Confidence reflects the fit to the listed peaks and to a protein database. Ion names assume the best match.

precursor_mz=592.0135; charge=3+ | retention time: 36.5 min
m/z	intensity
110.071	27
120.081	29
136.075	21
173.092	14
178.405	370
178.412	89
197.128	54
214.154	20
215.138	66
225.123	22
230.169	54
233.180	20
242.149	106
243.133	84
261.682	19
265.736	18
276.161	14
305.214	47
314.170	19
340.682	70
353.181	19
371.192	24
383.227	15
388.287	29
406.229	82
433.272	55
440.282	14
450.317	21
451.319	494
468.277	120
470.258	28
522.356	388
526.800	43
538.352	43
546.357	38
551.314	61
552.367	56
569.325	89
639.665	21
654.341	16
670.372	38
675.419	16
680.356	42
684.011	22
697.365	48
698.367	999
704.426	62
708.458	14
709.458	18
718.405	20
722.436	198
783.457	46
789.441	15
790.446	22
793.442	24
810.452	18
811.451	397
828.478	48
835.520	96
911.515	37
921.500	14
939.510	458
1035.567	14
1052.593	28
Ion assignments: 451.32 y1 +K(+304.21), 522.36 y2 +A, 261.68 y2²⁺, 722.44 y4 +EA, 835.52 y5 +L, 468.28 b1 +(+304.21)-Y, 569.33 b2 +T, 698.37 b3 +E, 811.45 b4 +L, 939.51 b5 +Q, 1052.59 b6 +L, 704.43 y4-H2O, 551.31 b2-H2O, 680.36 b3-H2O, 793.44 b4-H2O, 921.50 b5-H2O, 1035.57 b6-NH3, 440.28 a1, 670.37 a3, 783.46 a4, 911.52 a5, 214.15 internal LQ-CO, 215.14 internal EL-CO, 225.12 internal EL-H2O, 242.15 internal LQ, 243.13 internal EL, 314.17 internal LEA, 353.18 internal ELQ-H2O, 371.19 internal ELQ, 136.08 immonium Y, 305.21 tag ion
Best candidate: (+304.21)-YTELQLEAAK(+304.21) (very high)
Molecular formula: C68[13C]14H134N14[15N]4O24 | Precursor error: +1.0 ppm | Bonds covered: 8 of 9 | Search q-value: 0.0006 | Protein's organism: Homo sapiens | Precursor neutral mass: 1773.019 Da | Order not shown by the fragments: E7-A8

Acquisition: The sample material stems from Homo sapiens. The proteins had been digested by trypsin. Acquisition: HCD on Orbitrap Fusion Lumos.